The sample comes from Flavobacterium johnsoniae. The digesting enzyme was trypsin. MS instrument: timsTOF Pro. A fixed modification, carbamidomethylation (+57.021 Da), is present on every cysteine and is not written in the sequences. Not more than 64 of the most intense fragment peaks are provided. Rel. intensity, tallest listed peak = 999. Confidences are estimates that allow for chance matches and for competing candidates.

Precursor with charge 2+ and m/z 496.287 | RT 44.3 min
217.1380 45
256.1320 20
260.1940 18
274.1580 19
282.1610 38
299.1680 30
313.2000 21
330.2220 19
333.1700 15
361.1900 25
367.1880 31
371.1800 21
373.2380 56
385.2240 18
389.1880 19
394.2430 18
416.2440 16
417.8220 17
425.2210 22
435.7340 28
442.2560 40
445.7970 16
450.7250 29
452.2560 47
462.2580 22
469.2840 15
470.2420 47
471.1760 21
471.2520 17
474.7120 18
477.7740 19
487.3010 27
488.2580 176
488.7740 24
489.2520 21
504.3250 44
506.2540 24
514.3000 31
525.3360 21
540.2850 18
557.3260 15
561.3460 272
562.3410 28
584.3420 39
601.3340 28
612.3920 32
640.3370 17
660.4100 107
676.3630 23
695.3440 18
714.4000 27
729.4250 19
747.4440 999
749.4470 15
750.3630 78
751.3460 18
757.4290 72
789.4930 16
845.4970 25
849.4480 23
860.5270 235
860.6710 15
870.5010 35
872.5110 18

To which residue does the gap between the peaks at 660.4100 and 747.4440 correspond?
Delta = 87.0340; match: serine (S) (residue mass 87.0320).

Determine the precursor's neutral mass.
Applying (m/z − 1.00728) × 2 yields 990.559 Da.

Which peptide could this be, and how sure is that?
MLSVGMLIK - 0.99

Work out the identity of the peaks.
a_2 217.1380 | y_2 260.1940 | b_5-H2O 470.2420 | y_4-NH3 487.3010 | b_5 488.2580 | y_4 504.3250 | y_5 561.3460 | y_6 660.4100 | y_7-H2O 729.4250 | y_7 747.4440 | y_8 860.5270